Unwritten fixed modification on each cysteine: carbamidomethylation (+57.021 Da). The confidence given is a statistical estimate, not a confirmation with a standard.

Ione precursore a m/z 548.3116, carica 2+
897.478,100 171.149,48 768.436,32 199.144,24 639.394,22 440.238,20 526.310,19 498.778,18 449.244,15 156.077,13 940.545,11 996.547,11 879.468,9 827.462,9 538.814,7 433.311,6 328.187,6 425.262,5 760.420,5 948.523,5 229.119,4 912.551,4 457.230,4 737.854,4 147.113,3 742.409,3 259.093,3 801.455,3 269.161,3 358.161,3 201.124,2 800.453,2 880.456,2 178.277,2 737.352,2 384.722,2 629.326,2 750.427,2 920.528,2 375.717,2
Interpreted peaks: y1 156.077, a2 171.149, b2 199.144, internal VE-CO 201.124, internal VE 229.119, internal EE 259.093, y2 269.161, b3 328.187, internal VEE 358.161, y6-H2O++ 375.717, y6++ 384.722, y3 425.262, y7-H2O++ 440.238, y7++ 449.244, b4 457.230, y8++ 498.778, y4 526.310, y5 639.394, y6-H2O 750.427, y6 768.436, b7 827.462, y7-H2O 879.468, y7-NH3 880.456, y7 897.478, a8 912.551, b8 940.545, y8 996.547
Match: VVEELTRIH (almost certain, 99%)
PTMs: none; Precursor error: +0.2 ppm; Matched intensity: 90%; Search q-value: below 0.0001; Stretches of unproven order: none

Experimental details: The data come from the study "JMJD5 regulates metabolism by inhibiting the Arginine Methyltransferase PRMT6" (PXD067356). Species listed for the study: Homo sapiens and Mus musculus. The sample: genotype: JMJD5 catalytically dead mutant. enzyme=trypsin. Fragmentation was carried out by HCD, with Orbitrap Fusion Lumos as the instrument.